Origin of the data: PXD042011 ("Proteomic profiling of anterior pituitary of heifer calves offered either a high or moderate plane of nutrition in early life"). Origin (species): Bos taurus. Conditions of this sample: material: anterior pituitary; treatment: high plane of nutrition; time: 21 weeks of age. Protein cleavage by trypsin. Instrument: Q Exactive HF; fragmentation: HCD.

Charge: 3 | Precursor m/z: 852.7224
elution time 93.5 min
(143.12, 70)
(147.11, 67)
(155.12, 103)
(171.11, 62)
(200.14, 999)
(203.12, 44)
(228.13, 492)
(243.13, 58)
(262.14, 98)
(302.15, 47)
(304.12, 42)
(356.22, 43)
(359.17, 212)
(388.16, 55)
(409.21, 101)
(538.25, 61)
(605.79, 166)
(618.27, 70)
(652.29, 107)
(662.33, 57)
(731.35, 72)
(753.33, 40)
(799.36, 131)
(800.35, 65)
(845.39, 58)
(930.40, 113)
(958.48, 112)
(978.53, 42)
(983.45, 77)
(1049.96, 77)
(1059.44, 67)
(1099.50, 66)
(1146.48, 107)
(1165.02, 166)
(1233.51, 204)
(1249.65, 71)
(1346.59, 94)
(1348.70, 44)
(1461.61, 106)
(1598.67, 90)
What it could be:
* [Carbamidomethyl]-AVMVSHYIHDLSSEMFNEFDK, probability 70%
Ion assignments: y1 = 147.11, y2 = 262.14, y3 = 409.21, y4 = 538.25, y5 = 652.29, y6 = 799.36, y7 = 930.40, y8 = 1059.44, y9 = 1146.48, y10 = 1233.51, y11 = 1346.59, y12 = 1461.61, y13 = 1598.67, y17++ = 1049.96, y18++ = 1099.50, y19++ = 1165.02, b2 = 228.13, b3 = 359.17, b7 = 845.39, b8 = 958.48, b10++ = 605.79, b11++ = 662.33, a2 = 200.14, internal-SHY = 388.16